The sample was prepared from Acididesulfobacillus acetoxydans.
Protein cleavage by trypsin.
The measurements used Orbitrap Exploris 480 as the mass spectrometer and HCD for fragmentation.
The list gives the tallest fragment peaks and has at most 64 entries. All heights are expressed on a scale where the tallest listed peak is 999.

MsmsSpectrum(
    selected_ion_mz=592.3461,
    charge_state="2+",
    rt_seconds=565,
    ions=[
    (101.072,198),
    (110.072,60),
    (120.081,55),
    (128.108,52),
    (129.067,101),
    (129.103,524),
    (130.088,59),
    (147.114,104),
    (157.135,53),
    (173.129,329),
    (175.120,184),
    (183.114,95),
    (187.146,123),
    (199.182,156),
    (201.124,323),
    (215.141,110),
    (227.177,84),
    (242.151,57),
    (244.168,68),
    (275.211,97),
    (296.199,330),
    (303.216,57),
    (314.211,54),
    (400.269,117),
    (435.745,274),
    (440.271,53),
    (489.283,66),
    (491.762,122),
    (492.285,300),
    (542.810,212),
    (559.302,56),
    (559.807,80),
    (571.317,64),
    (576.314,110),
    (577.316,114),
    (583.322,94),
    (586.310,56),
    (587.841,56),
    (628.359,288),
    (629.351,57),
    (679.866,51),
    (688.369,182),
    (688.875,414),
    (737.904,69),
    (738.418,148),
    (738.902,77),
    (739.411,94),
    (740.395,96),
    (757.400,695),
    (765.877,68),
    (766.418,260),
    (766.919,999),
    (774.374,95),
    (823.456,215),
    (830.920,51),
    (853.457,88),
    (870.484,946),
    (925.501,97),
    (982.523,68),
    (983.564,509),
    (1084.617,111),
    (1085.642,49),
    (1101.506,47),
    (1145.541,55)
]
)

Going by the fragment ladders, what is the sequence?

Precursor m/z 592.3461 at 2+ works out to 1182.678 Da neutral mass.

y series | from C-terminus | start H2O + H+ (19.018):
y1 175.120: +156.102 = R
y2 303.216: +128.096 = K
y3 400.269: +97.053 = P
y5 628.359: +228.090 = a gap that fits M + P, or N + N (order open)
y6 757.400: +129.041 = E
y7 870.484: +113.084 = L/I
y8 983.564: +113.080 = L/I
y9 1084.617: +101.053 = T
What is left from the last y ion to MH+: 99.07 = V

b ions in order from the N-terminus, measured from a proton (1.007):
b2 201.124: +200.117 = a gap that fits L/I + S, or T + V (order open)
b3 314.211: +113.087 = L/I

So far the sequence reads VTLLE[228.090 Da]PKR, with masses in place of the unread parts. I and L are not distinguished.

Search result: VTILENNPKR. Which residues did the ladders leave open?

228.090: NN, 228.086 by calculation
The peptide's calculated mass is 1182.672 Da.

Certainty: 99%
Fragment ions: y7 870.484, y6 757.400, y8 983.564, b3-H2O 296.199, a2 173.129, b2 201.124, y8++ 492.285, y5 628.359, y7++ 435.745, b7-H2O 766.418, y9++ 542.810, y1 175.120, internal IL-CO 199.182, internal TI-CO 187.146, y3 400.269, y9 1084.617, internal TI 215.141, b2-H2O 183.114, y7-NH3 853.457, internal IL 227.177, y2 303.216, b3 314.211